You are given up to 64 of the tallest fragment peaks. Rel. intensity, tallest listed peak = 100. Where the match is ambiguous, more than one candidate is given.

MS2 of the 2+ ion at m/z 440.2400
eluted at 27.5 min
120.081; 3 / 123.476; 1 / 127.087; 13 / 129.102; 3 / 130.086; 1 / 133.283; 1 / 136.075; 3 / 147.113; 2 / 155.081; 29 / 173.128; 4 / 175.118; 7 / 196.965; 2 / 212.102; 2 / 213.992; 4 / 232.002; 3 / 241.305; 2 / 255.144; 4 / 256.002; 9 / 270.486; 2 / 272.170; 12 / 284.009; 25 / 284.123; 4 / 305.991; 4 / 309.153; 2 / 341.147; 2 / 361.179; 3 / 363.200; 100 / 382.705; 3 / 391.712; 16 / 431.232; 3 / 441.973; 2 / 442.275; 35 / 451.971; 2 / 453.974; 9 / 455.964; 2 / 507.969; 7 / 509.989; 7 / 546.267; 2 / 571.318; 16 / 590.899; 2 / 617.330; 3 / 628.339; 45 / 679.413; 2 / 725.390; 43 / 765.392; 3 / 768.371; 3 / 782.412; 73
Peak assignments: y1 = 175.12; y2 = 272.17; y4 = 442.28; y5 = 571.32; y6 = 628.34; y7 = 725.39; y7 2+ = 363.20; y8 = 782.41; y8 2+ = 391.71; b2 = 155.08; b4 = 309.15; y2-NH3 = 255.14; y8-NH3 = 765.39; y8-H2O 2+ = 382.71; a2 = 127.09; p-H2O 2+ = 431.23; int GPG = 212.10; int PGE = 284.12; int GPGE = 341.15
Proposed peptide: PGPGEGLPR (prob. 0.90)
Mods: none
Explained intensity: 78%
Protein: Transcription factor RelB (RELB, Q01201)
Protein positions: 73-81
Taxon: Homo sapiens
Precursor neutral mass: 878.465 Da

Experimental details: Taxonomy: Homo sapiens. Acquired with HCD fragmentation.